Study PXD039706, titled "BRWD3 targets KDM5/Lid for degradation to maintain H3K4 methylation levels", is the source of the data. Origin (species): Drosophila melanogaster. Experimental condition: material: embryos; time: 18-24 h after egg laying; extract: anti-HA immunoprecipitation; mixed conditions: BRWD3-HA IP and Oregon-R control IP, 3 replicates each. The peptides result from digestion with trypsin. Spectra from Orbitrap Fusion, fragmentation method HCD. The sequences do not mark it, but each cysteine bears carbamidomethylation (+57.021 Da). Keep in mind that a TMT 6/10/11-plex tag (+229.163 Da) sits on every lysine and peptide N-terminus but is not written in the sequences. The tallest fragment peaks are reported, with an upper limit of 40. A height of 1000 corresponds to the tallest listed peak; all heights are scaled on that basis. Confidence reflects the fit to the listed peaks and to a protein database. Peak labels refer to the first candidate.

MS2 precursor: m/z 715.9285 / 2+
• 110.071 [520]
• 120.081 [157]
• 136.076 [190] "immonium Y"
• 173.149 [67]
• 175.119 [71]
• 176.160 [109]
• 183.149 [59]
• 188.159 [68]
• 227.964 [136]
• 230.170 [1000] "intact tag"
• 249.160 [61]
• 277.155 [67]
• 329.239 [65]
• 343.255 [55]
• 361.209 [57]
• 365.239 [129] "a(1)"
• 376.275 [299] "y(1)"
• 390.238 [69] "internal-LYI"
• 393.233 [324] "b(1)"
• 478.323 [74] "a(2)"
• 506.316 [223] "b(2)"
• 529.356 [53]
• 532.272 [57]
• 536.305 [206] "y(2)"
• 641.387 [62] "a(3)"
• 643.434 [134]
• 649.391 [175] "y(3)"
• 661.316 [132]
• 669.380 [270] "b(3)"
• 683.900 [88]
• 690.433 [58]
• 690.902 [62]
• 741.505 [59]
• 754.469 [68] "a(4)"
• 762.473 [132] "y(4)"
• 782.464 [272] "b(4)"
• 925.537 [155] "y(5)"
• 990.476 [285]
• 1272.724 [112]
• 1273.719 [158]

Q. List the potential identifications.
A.
1) YLYIICK: near certain

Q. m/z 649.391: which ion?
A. m/z 649.391 is y(3): the last 3 residues (ICK), charge 1+.

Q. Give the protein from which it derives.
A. Tubulin-specific chaperone D (Tbcd, Q9VQ78), residues 94 to 100.

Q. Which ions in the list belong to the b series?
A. b1, b2, b3 and b4.

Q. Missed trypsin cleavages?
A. It has none.